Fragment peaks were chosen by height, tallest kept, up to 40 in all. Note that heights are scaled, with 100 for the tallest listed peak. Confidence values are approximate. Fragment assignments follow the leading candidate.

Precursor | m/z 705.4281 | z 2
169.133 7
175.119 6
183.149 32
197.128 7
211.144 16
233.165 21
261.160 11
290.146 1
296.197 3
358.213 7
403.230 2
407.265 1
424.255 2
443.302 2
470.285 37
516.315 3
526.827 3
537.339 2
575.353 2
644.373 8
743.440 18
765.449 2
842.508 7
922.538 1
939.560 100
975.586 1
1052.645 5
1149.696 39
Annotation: 175.119 y1 +R, 290.146 y2 +D, 403.230 y3 +L, 516.315 y4 +L, 644.373 y5 +Q, 743.440 y6 +V, 842.508 y7 +V, 939.560 y8 +P, 470.285 y8 2+, 1052.645 y9 +L, 526.827 y9 2+, 1149.696 y10 +P, 575.353 y10 2+, 261.160 b2 +FL, 358.213 b3 +P, 922.538 y8-NH3, 233.165 a2, 169.133 int. PV-CO, 183.149 int. LP-CO, 197.128 int. PV, 211.144 int. LP, 296.197 int. PVV, 407.265 int. PLPV, 424.255 int. PVVQ, 537.339 int. PVVQL
Candidates, best first: {"FLPLPVVQLLDR": "99%"}
Mods: none
Theoretical neutral mass: 1408.8442 Da
Precursor error: -1.8 ppm
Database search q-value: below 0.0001
Protein match: All-trans-retinol 13,14-reductase (RETSAT, Q6NUM9)
Taxon: Homo sapiens

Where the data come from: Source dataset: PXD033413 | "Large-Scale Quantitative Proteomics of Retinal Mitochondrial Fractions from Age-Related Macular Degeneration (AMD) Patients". The biological material was derived from Homo sapiens. Conditions of this sample: material: retinal pigment epithelium, organelle-enriched fraction; clinical group: no AMD (Minnesota Grading System stage 1). The proteins underwent trypsin digestion. Data were collected on Orbitrap Fusion Lumos.